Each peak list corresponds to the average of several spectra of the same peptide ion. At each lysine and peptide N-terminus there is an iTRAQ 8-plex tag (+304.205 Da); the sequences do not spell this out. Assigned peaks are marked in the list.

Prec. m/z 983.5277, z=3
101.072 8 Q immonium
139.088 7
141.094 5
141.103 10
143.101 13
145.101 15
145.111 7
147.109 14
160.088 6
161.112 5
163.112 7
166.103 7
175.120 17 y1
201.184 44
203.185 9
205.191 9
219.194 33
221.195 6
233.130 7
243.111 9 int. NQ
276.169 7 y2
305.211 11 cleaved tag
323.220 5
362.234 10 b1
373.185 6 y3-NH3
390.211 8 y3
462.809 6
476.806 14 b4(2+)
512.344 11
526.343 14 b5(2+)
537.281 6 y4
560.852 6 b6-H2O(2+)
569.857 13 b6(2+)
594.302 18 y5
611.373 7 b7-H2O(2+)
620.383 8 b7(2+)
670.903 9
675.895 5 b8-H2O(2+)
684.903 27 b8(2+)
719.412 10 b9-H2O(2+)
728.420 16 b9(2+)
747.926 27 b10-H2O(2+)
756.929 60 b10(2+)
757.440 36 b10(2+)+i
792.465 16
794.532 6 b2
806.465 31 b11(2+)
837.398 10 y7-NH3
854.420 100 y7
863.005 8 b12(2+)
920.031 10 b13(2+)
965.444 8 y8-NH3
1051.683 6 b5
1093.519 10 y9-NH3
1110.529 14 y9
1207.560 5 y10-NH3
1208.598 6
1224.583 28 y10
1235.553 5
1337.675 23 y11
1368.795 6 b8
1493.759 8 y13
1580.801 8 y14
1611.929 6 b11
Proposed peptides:
#1 GKGTVSTESGVLNQQPYGFNTR [99%]
Mods: only the fixed ones
Theoretical neutral mass: 2947.5613 Da
Bond coverage: 18 of 21

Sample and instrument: The sample originates from Escherichia coli. Fragmentation: HCD.